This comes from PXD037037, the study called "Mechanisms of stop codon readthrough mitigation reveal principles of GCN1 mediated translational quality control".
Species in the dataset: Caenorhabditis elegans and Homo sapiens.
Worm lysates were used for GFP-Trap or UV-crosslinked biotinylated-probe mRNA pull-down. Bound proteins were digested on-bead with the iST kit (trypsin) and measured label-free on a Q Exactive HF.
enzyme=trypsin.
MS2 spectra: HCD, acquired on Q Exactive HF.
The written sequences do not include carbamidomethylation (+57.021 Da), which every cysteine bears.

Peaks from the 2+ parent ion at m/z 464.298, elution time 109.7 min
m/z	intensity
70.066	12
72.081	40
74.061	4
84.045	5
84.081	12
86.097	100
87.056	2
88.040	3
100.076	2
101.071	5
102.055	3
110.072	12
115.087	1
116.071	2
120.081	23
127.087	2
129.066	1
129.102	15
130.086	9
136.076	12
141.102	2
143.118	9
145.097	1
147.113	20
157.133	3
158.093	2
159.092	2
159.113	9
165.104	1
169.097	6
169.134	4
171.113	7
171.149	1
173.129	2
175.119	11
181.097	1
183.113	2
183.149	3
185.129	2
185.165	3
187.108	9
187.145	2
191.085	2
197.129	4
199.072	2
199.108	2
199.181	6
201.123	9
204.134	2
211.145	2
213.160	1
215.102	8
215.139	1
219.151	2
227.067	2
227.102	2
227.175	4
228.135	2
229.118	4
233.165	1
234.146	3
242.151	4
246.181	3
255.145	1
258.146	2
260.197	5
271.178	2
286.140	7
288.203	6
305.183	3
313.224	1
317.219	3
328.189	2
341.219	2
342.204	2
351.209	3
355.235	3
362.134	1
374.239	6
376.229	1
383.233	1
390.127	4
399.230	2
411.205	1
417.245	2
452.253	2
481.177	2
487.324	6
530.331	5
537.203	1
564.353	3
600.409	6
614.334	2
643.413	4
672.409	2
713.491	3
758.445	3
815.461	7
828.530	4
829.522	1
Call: VDILLGAVK
Match probability: 99%
Mods: none | Elemental formula: C43H78N10O12 | Backbone bonds with an ion: 7 of 8 | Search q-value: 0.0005 | Protein match: Autophagy-related protein 2 (atg-2, Q21480) | Residues: 642-650 | Organism: Caenorhabditis elegans | Stretches of unproven order: V1-D2
Ions assigned:
  72.081 Imm-V
  84.081 Imm-K-NH3
  86.097 Imm-L/I
  88.040 Imm-D
  129.102 y1-H2O
  130.086 y1-NH3
  147.113 y1
  187.108 a2
  215.102 b2
  228.135 int GAV
  242.151 int LGA
  246.181 y2
  317.219 y3
  328.189 b3
  341.219 int LGAV
  342.204 int DIL
  355.235 int LLGA
  374.239 y4
  487.324 y5
  600.409 y6
  713.491 y7
Looks chimeric with: LGDILELR, charge 2, m/z 464.78; its peaks: b2 171.113, y1 175.119, b3 286.140, y2 288.203, y3 417.245, y4 530.331, y5 643.413, y6 758.445, y7 815.461